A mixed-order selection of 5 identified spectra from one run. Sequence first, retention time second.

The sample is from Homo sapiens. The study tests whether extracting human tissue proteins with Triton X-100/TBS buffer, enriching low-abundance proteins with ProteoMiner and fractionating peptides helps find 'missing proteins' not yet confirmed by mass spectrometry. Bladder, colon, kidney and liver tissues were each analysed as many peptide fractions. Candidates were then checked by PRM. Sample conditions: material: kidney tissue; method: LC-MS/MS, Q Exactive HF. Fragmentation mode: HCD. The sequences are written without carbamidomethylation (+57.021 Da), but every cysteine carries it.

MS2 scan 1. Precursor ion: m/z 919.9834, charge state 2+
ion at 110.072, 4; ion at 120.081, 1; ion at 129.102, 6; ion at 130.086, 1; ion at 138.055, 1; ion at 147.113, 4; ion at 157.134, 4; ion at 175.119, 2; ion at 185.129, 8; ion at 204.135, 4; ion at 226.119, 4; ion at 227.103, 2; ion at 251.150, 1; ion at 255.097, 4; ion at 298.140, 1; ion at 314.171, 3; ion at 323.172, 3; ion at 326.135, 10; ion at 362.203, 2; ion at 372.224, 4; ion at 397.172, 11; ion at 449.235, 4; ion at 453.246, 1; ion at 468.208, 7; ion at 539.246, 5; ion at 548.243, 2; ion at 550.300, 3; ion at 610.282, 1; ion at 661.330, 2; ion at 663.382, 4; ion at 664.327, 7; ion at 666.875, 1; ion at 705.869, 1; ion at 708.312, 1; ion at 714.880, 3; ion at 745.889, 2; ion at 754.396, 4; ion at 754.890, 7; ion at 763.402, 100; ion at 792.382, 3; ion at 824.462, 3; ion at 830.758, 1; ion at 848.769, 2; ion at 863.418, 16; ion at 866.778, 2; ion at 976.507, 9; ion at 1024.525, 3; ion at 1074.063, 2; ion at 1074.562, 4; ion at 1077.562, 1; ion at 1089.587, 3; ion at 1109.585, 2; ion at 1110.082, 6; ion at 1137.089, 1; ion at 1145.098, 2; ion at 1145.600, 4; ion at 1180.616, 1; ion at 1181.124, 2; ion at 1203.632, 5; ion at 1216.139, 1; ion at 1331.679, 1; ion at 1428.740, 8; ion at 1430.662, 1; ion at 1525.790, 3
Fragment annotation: y1 at 147.11, y2 at 204.14, y4 at 362.20, y5 at 449.24, y7 at 664.33, y8 at 792.38, y9 at 863.42, y10 at 976.51, y11 at 1089.59, y12 at 1203.63, y13 at 1331.68, y14 at 1428.74, y14++ at 714.88, y15 at 1525.79, y15++ at 763.40, b2 at 185.13, b3 at 314.17, y1-H2O at 129.10, y1-NH3 at 130.09, y14-H2O++ at 705.87, y15-H2O++ at 754.40, y15-NH3++ at 754.89, a2 at 157.13, internal PQ at 226.12, internal EP at 227.10, internal AEP at 298.14, internal PPQ at 323.17, internal PQNL at 453.25, internal PPQNL at 550.30, internal PPQNLI at 663.38
Candidate sequences:
1. LAEPPQNLIAQSQSGTGK [firm]
RT: 46.5 min

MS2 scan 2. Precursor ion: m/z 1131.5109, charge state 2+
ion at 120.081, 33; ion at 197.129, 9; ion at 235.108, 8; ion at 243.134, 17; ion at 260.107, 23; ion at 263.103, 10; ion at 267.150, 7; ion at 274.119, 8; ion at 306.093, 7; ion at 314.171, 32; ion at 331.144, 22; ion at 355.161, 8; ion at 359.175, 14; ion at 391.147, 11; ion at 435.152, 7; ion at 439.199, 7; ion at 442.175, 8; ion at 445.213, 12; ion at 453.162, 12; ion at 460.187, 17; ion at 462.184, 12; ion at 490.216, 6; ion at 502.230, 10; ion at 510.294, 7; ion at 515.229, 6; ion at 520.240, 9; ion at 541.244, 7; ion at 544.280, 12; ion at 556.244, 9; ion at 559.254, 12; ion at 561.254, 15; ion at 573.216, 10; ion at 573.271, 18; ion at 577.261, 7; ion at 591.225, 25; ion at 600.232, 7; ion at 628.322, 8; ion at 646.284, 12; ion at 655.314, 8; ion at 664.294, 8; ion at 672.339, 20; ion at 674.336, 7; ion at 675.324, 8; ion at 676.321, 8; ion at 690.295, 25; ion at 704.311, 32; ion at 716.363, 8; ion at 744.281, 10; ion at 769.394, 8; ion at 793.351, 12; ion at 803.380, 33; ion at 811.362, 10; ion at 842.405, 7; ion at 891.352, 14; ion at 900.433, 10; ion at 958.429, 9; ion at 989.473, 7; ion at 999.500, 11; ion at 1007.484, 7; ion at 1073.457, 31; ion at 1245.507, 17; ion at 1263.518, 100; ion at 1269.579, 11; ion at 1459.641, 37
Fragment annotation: y3 at 306.09, y4 at 453.16, y5 at 600.23, y7 at 744.28, y8 at 891.35, y12 at 1263.52, y14 at 1459.64, b2 at 243.13, b3 at 314.17, b4 at 445.21, b5 at 573.27, b6 at 704.31, b7 at 803.38, b8 at 900.43, b9 at 999.50, y4-H2O at 435.15, y12-H2O at 1245.51, b5-NH3 at 556.24, a6 at 676.32, internal VP at 197.13, internal SF at 235.11, internal MQ at 260.11, internal FD at 263.10, internal AMQ at 331.14, internal QMV at 359.18, internal MQM at 391.15, internal FGSF at 439.20, internal EAMQ at 460.19, internal AMQM at 462.18, internal MQMV at 490.22, internal PSSTF at 520.24, internal PSSTFG at 577.26, imm F at 120.08
Candidate sequences:
1. IEAMQMVPVPSSTFGSFFDGD [firm]
RT: 103.7 min

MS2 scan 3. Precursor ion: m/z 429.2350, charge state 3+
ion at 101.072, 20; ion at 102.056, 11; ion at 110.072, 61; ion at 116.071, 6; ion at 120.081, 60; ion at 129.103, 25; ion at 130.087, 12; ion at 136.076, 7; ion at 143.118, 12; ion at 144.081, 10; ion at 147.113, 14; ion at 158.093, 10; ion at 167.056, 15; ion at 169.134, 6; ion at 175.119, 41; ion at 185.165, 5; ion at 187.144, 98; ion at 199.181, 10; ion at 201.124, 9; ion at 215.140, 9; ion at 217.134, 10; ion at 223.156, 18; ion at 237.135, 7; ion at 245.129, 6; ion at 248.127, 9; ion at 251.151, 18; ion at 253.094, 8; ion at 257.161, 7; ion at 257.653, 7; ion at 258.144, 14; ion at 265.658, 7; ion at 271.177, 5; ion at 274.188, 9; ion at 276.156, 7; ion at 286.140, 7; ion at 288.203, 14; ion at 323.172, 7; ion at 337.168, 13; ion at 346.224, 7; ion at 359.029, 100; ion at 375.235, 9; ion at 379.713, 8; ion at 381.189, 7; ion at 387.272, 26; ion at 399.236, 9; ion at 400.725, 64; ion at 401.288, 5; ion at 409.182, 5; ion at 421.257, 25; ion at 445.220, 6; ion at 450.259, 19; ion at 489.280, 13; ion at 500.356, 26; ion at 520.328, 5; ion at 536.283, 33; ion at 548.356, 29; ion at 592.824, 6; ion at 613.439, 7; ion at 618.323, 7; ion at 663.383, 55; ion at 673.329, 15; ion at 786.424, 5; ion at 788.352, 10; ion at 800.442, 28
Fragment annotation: y1 at 175.12, y2 at 288.20, y3 at 401.29, y4 at 548.36, y5 at 663.38, y6 at 800.44, y6++ at 400.73, y7++ at 450.26, y9++ at 536.28, y10++ at 592.82, b2 at 215.14, y1-NH3 at 158.09, y2-NH3 at 271.18, a2 at 187.14, internal VH at 237.14, internal HD at 253.09, internal LGD at 286.14, internal GDVH at 409.18, imm H at 110.07, imm F at 120.08
Candidate sequences:
1. TLGDVHDFLLR [firm]
RT: 68.8 min

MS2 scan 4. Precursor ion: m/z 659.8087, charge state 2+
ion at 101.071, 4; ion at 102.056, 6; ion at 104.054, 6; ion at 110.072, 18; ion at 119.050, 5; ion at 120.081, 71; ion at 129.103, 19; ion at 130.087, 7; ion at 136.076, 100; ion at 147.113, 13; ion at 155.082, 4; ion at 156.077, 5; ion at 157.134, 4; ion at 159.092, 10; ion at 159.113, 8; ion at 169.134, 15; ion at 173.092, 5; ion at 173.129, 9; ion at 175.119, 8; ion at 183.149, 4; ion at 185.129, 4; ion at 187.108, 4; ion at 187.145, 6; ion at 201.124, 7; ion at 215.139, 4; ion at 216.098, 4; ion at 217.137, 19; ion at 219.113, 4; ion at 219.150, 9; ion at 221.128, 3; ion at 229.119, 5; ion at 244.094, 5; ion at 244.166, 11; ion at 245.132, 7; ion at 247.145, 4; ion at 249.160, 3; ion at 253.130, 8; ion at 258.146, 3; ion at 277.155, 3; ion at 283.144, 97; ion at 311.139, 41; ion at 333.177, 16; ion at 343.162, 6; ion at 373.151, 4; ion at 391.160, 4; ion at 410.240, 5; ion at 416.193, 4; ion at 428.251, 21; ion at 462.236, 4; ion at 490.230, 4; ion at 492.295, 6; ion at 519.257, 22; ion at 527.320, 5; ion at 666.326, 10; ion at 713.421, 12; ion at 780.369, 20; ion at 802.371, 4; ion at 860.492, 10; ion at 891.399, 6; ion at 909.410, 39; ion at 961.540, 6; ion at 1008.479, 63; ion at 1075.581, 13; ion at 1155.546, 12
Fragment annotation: y1 at 147.11, y3 at 333.18, y4 at 519.26, y5 at 666.33, y6 at 780.37, y7 at 909.41, y8 at 1008.48, y9 at 1155.55, b2 at 311.14, y1-H2O at 129.10, y1-NH3 at 130.09, y2-H2O at 258.15, y7-H2O at 891.40, a2 at 283.14, internal VE-CO at 201.12, internal EN-CO at 216.10, internal FV-CO at 219.15, internal VE at 229.12, internal EN at 244.09, internal FV at 247.15, internal VEN at 343.16, internal WGE at 373.15, internal ENF at 391.16, internal FVEN at 490.23, imm E at 102.06, imm F at 120.08, imm Y at 136.08, imm W at 159.09
Candidate sequences:
1. YFVENFWGEK [firm]
RT: 77.3 min

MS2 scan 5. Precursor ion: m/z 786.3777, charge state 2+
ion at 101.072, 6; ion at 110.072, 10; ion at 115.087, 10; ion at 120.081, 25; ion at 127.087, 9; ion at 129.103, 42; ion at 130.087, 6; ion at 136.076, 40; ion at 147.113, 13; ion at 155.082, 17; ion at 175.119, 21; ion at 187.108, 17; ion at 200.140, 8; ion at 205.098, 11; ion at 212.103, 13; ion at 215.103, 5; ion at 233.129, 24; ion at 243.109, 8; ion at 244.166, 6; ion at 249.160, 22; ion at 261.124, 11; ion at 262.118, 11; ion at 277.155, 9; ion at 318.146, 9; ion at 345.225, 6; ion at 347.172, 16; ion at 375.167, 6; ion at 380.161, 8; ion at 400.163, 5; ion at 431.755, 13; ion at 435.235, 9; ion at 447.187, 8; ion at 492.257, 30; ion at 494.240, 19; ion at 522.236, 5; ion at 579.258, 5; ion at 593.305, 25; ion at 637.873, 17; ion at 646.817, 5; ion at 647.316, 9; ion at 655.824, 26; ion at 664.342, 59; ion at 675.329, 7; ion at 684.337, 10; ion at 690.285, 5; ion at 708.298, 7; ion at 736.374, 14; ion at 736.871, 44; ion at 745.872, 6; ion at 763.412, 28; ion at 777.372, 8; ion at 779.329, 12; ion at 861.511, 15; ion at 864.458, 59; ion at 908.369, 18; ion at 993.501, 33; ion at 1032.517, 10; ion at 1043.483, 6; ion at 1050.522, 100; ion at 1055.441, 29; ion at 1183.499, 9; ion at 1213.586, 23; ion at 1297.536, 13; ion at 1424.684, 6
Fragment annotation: y1 at 175.12, y3 at 435.24, y4 at 492.26, y5 at 593.31, y6 at 664.34, y7 at 763.41, y8 at 864.46, y9 at 993.50, y10 at 1050.52, y11 at 1213.59, y12++ at 655.82, y13++ at 684.34, y14 at 1424.68, b2 at 205.10, b3 at 262.12, b5 at 522.24, b6 at 579.26, b7 at 708.30, y6-NH3 at 647.32, y10-H2O at 1032.52, y12-H2O++ at 646.82, y13-H2O++ at 675.33, b7-H2O at 690.29, a5 at 494.24, parent-H2O++ at 777.37, internal GP-CO at 127.09, internal GP at 155.08, internal GGP at 212.10, internal PY-CO at 233.13, internal PY at 261.12, internal GPY at 318.15, internal GGPY at 375.17, internal PYGE at 447.19, imm F at 120.08, imm Y at 136.08
Candidate sequences:
1. FGGPYGETVATGPYR [firm]
RT: 50.9 min